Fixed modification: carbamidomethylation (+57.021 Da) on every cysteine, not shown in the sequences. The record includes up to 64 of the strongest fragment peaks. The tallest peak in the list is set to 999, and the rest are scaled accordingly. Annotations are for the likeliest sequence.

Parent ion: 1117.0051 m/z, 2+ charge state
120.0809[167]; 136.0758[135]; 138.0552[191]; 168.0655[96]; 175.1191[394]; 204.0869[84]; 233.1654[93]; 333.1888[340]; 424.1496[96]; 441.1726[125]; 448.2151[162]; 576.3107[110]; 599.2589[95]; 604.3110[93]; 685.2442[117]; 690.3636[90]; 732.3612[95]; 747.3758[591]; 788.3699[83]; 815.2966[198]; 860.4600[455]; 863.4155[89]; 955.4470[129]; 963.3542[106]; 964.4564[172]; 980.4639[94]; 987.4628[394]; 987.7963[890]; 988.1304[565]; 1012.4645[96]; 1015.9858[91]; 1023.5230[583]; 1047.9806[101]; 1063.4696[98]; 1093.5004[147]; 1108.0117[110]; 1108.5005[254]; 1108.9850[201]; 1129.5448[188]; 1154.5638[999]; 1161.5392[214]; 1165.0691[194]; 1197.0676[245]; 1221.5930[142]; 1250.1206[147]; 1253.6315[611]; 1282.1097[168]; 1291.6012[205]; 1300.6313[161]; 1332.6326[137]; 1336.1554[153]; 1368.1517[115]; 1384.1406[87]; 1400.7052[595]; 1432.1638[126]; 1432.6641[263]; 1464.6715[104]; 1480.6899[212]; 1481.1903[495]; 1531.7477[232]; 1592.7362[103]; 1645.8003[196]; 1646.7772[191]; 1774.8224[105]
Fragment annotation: 120.0809 imm(F), 136.0758 imm(Y), 175.1191 y1, 333.1888 y3, 441.1726 b5-H2O, 448.2151 y4, 576.3107 y5, 685.2442 b7-NH3, 747.3758 y7, 815.2966 b8-H2O, 860.4600 y8, 963.3542 b9-NH3, 1023.5230 y9, 1108.5005 p-NH3^2, 1154.5638 y10, 1253.6315 y11, 1400.7052 y12, 1531.7477 y13, 1774.8224 y15
Candidate peptides:
* ENGGTENMFVMYLGNKDASR (very strong, 99%)
Chemical formula: C93H145N27O33S2; Explained intensity: 44%; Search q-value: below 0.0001; From protein: Laminin subunit alpha-3 (LAMA3, Q16787); Order taken from the database: E1-T5, E6-N7, G14-N15, A18-S19

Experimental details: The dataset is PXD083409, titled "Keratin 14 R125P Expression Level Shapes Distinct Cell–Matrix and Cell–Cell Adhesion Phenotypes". The sample was sourced from Homo sapiens. Conditions of this sample: material: integrin adhesion complexes from keratinocytes; time: 72 h culture; extract: DTBP-crosslinked integrin adhesion complex isolation, in-gel trypsin digestion. enzyme=trypsin. Spectra from Q Exactive HF.